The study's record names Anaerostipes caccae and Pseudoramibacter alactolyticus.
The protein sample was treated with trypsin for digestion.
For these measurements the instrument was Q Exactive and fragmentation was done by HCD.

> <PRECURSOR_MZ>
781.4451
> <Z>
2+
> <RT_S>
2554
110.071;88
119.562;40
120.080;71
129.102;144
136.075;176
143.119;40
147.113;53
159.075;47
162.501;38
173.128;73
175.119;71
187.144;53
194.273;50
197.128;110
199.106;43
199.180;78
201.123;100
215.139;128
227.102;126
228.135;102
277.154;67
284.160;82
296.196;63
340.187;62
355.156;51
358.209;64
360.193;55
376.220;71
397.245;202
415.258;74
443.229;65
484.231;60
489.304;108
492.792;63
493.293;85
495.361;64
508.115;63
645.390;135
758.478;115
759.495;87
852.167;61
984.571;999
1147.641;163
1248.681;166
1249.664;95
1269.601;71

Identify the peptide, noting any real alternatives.
LTVTYPEIGVIQTK (confidence 99%)

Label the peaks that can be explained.
y1-18 at 129.102 | Y immonium at 136.075 | y1 at 147.113 | internal-TV-28 at 173.128 | a2 at 187.144 | b2-18 at 197.128 | internal-PE-28 at 199.106 | internal-TV at 201.123 | b2 at 215.139 | internal-PE at 227.102 | b3-18 at 296.196 | internal-PEI at 340.187 | y3-18 at 358.209 | y3 at 376.220 | b4-18 at 397.245 | b4 at 415.258 | y4 at 489.304 | y9^2+ at 492.792 | y6 at 645.390 | y7 at 758.478 | y9 at 984.571 | y10 at 1147.641 | y11 at 1248.681

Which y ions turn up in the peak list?
y1, y3, y4, y6, y7, y9, y10 and y11.

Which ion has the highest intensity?
Peak at m/z 984.571, assigned y9: the last 9 residues (PEIGVIQTK), charge 1+.

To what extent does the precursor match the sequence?
The calculated m/z equals 781.4454; accordingly, the error equals -0.4 ppm.

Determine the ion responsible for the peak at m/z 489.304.
m/z 489.304 is assigned as y4, that is, the last 4 residues (IQTK), charge 1+.